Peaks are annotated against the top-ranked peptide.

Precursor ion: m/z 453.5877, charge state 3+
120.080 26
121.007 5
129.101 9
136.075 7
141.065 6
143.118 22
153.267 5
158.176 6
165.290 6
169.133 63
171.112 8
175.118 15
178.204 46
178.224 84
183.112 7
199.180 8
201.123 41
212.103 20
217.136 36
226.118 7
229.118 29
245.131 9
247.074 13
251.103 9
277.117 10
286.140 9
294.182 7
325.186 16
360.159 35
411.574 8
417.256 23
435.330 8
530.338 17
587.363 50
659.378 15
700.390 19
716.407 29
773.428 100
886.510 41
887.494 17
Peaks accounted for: {"y1": 175.118, "y2": 417.256, "y3": 530.338, "y4": 587.363, "y4++": 294.182, "y5": 716.407, "y6": 773.428, "y7": 886.510, "b2": 245.131, "b3": 360.159, "a2": 217.136, "int(LG-CO)": 143.118, "int(LG)": 171.112, "int(DL-CO)": 201.123, "int(DL)": 229.118, "int(MD)": 247.074}
Peptide call: LMDLLGEGLK[GG]R
Probability correct: 0.99
Alternatives: nothing close
PTMs: a diglycine remnant of ubiquitin on K10 | Elemental formula: C58H103N17O18S | Precursor mass error: +1.8 ppm | Share of listed intensity explained: 53% | From protein: Arginine--tRNA ligase, cytoplasmic (RARS1, P54136) | Residues: 462-472 | Organism: Homo sapiens | Neutral mass: 1357.741 Da

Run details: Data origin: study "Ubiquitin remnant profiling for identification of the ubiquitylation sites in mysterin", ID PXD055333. Material from Homo sapiens was analysed. Sample conditions: strain: HEK293T; material: cells; genotype: mysterin ATPase mutant (K2426A/K2775A) overexpression; extract: K-ε-GG ubiquitin remnant peptide enrichment. Protein digestion was performed with trypsin. The measurements used Orbitrap Fusion Lumos as the mass spectrometer and HCD for fragmentation.